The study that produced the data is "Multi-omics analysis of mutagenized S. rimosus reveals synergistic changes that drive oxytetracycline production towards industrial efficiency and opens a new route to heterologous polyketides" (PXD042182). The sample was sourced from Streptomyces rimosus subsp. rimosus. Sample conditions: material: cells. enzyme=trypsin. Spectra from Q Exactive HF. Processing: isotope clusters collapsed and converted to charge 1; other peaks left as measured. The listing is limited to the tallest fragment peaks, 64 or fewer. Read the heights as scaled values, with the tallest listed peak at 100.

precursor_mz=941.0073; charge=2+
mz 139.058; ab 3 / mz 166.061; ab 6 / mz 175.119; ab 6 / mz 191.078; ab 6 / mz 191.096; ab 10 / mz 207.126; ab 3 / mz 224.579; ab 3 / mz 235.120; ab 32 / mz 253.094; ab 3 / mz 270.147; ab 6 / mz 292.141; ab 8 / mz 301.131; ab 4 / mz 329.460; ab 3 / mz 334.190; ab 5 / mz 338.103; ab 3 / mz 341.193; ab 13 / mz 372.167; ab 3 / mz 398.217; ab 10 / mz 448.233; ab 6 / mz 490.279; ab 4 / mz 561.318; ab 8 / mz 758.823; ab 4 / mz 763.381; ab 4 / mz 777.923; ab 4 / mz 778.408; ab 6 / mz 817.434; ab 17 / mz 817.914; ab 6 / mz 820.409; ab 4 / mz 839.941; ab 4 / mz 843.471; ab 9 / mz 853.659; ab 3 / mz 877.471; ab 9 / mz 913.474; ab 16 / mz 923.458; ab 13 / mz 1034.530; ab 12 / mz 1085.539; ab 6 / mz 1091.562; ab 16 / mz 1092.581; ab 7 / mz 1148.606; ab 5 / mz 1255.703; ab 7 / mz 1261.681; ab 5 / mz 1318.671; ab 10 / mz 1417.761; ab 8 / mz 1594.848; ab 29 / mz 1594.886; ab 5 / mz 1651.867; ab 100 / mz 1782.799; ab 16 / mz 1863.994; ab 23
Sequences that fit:
* TKPHVNIGTIGHIDH[+57.0215]GK 35%
* TKPHVNIGTIGHID[+57.0215]HGK 20%
* TKPHVNIGTIGH[+57.0215]IDHGK 20%
* none of these 25%
Measured neutral mass: 1880.000 Da
Assigned peaks for the leading candidate:
334.190 int. PHV
398.217 y3
448.233 int. PHVN
561.318 int. PHVNI
763.381 y6
777.923 y14++
817.434 y15-H2O++
817.914 y15-NH3++
820.409 y7
1034.530 y9
1091.562 y10
1255.703 b12
1318.671 y12
1417.761 y13
1651.867 y15